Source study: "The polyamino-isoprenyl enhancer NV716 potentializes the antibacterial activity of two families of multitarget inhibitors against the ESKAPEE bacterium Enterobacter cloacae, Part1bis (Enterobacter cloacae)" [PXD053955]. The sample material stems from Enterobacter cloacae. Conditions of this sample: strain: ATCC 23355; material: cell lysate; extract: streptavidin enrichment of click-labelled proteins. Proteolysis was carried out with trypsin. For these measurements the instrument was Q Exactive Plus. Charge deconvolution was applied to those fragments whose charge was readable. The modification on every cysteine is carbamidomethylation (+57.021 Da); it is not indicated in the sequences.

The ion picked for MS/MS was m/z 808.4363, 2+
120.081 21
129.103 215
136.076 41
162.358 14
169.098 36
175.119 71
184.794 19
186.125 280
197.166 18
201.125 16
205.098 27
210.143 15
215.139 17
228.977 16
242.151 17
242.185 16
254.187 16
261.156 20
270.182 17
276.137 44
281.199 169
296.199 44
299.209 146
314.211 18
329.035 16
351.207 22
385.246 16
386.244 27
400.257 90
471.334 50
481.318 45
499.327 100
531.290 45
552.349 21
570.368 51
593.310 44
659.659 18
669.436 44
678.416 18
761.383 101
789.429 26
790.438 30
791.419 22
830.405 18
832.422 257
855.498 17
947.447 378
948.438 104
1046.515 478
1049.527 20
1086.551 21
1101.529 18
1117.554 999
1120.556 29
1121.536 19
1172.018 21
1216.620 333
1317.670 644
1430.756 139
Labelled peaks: 175.119 (y1) | 531.290 (y4) | 761.383 (y6) | 832.422 (y7) | 947.447 (y8) | 1046.515 (y9) | 1117.554 (y10) | 1216.620 (y11) | 1317.670 (y12) | 1430.756 (y13) | 186.125 (b2) | 299.209 (b3) | 400.257 (b4) | 499.327 (b5) | 570.368 (b6) | 669.436 (b7) | 855.498 (b9) | 169.098 (b2-NH3) | 281.199 (b3-H2O) | 481.318 (b5-H2O) | 552.349 (b6-H2O) | 471.334 (a5) | 201.125 (internal-TV) | 215.139 (internal-IT) | 242.185 (internal-KI) | 270.182 (internal-VAV) | 296.199 (internal-ITV-H2O) | 314.211 (internal-ITV) | 385.246 (internal-ITVA)
Candidate: GKITVAVDATEEQVR
Match probability: 99%
Could also be: n/a
Molecular formula: C68H118N20O25; Error: +0.2 ppm; Explained intensity: 83%